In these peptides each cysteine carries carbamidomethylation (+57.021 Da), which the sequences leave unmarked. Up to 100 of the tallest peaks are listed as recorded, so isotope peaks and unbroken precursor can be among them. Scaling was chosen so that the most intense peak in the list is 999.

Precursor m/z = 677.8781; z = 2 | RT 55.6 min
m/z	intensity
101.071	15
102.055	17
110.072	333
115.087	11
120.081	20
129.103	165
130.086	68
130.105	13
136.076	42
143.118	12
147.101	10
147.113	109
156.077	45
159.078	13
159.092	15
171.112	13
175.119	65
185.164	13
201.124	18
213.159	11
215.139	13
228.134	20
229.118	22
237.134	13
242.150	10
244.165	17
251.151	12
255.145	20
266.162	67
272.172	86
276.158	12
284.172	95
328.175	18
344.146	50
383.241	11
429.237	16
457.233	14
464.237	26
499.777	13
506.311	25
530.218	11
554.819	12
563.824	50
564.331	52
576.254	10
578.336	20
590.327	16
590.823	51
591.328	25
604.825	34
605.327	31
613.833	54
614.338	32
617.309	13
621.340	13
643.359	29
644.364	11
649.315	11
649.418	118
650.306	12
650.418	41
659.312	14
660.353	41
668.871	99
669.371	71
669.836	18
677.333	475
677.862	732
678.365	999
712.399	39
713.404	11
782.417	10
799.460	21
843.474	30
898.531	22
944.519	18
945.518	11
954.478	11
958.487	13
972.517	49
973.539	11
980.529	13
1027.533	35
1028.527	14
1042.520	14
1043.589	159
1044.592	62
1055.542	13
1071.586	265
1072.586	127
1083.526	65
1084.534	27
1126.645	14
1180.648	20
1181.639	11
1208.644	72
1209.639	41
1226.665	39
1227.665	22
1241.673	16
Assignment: LDDLVRPYVHK, probability 99%
Chemical formula: C62H99N17O17
Monoisotopic mass: 1353.7405 Da
Mass error: +0.9 ppm
Matched intensity: 40%
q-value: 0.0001
Protein: Splicing factor 3B subunit 1 (SF3B1, O75533)
Protein's organism: Homo sapiens
Measured neutral mass: 1353.742 Da
Residues the ladder does not order: P7-Y8
Labelled peaks:
* 110.072 = Imm-H
* 1071.586 = b(9)
* 129.103 = y(1)-H2O
* 1043.589 = a(9)
* 1072.586 = b(9) isotope
* 147.113 = y(1)
* 668.871 = precursor-H2O 2+
* 284.172 = y(2)
* 1208.644 = b(10)
* 669.371 = precursor-H2O 2+ isotope
* 130.086 = y(1)-NH3
* 266.162 = y(2)-H2O
* 1044.592 = a(9) isotope
* 344.146 = b(3)
* 563.824 = y(9) 2+
* 972.517 = b(8)
* 136.076 = Imm-Y
* 1209.639 = b(10) isotope
* 712.399 = b(6)
* 604.825 = b(10) 2+
* 605.327 = b(10) 2+ isotope
* 643.359 = y(5)
* 506.311 = y(8) 2+
* 229.118 = b(2)
* 898.531 = y(7)
* 799.460 = y(6)
* 1180.648 = a(10)
* 201.124 = a(2)
* 944.519 = a(8)
* 429.237 = a(4)
* 1241.673 = y(10)
* 457.233 = b(4)
* 1126.645 = y(9)
* 130.105 = y(1)-H2O isotope
* 185.164 = int(LV-CO)
* 621.340 = y(10) 2+
* 237.134 = int(VH)
* 554.819 = y(9)-H2O 2+
* 644.364 = y(5) isotope
* 213.159 = int(LV)
* 383.241 = y(3)
* 945.518 = a(8) isotope
* 713.404 = b(6) isotope

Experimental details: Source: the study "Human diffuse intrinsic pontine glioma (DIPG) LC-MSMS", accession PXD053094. The sample is from Homo sapiens. The protease here was trypsin. Which instrument and fragmentation? Q Exactive HF and HCD.